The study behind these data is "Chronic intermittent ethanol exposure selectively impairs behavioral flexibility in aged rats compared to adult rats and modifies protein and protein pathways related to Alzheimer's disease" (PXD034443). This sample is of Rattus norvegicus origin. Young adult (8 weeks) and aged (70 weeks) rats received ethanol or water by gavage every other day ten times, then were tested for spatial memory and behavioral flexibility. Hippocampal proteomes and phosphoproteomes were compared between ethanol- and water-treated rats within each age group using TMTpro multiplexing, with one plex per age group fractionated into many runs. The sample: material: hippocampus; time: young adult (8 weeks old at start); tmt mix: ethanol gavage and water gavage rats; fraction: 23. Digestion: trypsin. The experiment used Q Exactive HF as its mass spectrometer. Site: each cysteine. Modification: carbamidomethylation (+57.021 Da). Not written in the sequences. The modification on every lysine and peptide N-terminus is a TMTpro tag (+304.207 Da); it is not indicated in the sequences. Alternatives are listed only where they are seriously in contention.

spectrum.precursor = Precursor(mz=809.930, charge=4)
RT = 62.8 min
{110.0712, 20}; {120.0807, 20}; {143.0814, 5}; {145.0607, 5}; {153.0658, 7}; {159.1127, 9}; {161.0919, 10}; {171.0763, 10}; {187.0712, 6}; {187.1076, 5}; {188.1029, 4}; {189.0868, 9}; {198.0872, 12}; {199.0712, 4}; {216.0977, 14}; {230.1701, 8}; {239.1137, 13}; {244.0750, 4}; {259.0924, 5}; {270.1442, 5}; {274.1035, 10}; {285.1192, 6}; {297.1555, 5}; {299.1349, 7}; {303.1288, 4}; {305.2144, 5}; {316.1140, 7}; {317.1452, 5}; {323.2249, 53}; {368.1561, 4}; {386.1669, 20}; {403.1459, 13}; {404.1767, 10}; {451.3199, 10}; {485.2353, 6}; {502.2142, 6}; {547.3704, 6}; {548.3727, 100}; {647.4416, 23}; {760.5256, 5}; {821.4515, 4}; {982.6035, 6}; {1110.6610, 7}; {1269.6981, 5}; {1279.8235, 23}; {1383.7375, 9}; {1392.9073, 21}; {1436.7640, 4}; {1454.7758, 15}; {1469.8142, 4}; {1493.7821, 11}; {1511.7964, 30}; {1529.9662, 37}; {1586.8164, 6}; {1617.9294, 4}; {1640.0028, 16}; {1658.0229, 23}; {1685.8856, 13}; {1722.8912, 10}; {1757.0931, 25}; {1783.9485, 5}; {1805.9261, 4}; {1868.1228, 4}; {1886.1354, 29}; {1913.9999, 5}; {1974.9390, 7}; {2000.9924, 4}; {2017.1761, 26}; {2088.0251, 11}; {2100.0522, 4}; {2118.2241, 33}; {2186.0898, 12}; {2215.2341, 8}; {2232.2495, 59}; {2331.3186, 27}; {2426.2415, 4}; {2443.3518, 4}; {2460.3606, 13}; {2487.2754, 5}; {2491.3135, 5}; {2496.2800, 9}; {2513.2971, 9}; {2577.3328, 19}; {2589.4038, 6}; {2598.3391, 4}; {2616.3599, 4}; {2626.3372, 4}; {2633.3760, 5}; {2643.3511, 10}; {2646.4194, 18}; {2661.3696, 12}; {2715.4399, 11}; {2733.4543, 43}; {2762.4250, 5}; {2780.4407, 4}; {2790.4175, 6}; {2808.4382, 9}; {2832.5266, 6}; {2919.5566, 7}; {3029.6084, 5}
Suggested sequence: TSQSVSGEEVDTMEVQHLSQIVPK
Confidence in the match: 60%
Annotated peaks: immonium H = 110.07, cleaved tag = 305.21, y1 = 451.32, y2 = 548.37, y3 = 647.44, y4 = 760.53, y21-H2O = 2598.34, y21 = 2616.36